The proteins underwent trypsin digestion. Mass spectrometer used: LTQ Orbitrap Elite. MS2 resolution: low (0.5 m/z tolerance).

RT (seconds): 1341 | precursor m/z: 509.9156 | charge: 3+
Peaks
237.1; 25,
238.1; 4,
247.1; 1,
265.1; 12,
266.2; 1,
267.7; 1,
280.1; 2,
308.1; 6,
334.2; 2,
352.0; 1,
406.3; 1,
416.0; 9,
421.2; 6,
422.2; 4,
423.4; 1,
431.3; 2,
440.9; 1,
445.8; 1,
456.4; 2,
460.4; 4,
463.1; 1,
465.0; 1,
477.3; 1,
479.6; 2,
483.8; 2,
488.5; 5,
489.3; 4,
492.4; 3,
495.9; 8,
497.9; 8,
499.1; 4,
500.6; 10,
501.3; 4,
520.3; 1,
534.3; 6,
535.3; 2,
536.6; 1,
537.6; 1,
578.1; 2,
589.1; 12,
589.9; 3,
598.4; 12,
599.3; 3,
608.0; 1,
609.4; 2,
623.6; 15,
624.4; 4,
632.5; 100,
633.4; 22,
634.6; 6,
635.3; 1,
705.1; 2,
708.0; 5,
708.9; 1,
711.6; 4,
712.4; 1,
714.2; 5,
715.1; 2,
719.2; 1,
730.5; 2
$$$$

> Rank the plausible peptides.
TYSWANRDPVYR, probability 99%

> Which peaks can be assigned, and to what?
237.1 a2, 265.1 b2, 416.0 y10-H2O³⁺, 460.4 y7²⁺, 495.9 y8²⁺, 497.9 b8²⁺, 534.3 y4, 535.3 y4 13C, 589.1 y9²⁺, 623.6 y10-H2O²⁺, 632.5 y10²⁺

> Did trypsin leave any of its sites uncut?
The count is 1, after R7.

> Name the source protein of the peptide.
50S ribosomal protein L2, putative (Tb05.27M3.500, Q57Z57), residues 400 to 411.

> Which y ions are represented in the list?
y4, y7, y8, y9 and y10.

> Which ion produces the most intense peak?
m/z 632.5 is identified as y10²⁺, representing the last 10 residues (SWANRDPVYR), charge 2+.